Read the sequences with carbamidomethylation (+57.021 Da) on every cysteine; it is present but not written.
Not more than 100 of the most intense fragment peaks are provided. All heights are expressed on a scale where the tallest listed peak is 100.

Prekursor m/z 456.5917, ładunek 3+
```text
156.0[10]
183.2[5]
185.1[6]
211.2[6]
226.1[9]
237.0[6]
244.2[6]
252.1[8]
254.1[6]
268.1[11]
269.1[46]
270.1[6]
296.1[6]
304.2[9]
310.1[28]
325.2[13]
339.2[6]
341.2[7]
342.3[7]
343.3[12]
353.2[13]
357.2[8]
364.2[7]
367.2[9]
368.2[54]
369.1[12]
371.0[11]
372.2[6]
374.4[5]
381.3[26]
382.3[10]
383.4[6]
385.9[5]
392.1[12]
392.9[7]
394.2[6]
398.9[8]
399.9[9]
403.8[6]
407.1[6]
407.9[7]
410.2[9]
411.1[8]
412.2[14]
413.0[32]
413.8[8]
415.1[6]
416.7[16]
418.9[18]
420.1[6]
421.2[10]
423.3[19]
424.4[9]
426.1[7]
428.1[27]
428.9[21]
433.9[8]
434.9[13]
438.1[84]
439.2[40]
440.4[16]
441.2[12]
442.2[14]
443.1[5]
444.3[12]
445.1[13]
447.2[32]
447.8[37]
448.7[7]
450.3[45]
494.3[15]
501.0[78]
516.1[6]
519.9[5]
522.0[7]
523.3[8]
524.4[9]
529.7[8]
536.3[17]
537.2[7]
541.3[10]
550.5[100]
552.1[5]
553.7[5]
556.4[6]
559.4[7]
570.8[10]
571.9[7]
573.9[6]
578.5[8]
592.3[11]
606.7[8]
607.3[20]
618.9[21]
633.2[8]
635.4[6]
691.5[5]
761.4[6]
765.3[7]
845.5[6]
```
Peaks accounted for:
156.0	y1
310.1	y3
423.3	y4
494.3	y5
607.3	y6
304.2	y6²⁺
416.7	y8²⁺
501.0	y10²⁺
550.5	y11²⁺
618.9	y12²⁺
413.0	y12³⁺
269.1	b2
368.2	b3
536.3	b5
761.4	b7
381.3	b7²⁺
438.1	b8²⁺
447.2	b4-H2O
369.1	b3 isotope
537.2	b5 isotope
Assignment: MHVPAPKLALPGH
How sure: 0.99
Close rivals: none in contention
PTMs: none | Molecular formula: C63H102N18O14S | Monoisotopic mass: 1366.7544 Da | Precursor mass error: -0.8 ppm | Cleavages seen: 9 of 12 | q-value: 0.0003 | Order taken from the database: P4-A5, P6-K7, P11-G12

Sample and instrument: Experimental condition: run type: standard; material: synthetic tryptic peptide pool. Tandem mass spectra were obtained on Orbitrap Fusion ETD by means of CID fragmentation. Expect fragment mass errors of up to 0.5 m/z. Material: synthetic peptides.